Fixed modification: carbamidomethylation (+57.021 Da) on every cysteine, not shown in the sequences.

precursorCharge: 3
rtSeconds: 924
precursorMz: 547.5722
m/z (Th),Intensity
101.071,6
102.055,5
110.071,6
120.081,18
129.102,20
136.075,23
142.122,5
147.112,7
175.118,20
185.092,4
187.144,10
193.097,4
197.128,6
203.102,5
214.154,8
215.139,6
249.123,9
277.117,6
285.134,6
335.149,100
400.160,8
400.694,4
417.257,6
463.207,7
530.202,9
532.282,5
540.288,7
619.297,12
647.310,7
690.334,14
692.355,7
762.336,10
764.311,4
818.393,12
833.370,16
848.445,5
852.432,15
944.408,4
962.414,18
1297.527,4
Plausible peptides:
  ITEDGYEADDDKNR, confident
Modifications: none | Calculated mass: 1639.6962 Da | Error: -0.9 ppm | Explained intensity: 32% | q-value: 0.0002 | Protein: Uncharacterized protein LOC116290008 (LOC116290008, A0A6P8H8T6) | Neutral mass: 1639.695 Da | Order not shown by the fragments: D4-Y6, K12-N13
Peaks accounted for:
imm(E) 102.055
imm(Y) 136.075
y(1) 175.118
a(2) 187.144
b(2)-H2O 197.128
b(2) 215.139
y(3) 417.257
y(4) 532.282
y(5) 647.310
y(6) 762.336
y(13)++ 764.311
y(7) 833.370
y(8)-H2O 944.408
y(8) 962.414
y(11) 1297.527

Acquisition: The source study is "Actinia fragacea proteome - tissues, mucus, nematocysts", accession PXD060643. Sample: Actinia fragacea. Sample conditions: extract: SDT buffer protein extract, trypsin digest. The digest was prepared with trypsin. Spectra from Q Exactive HF.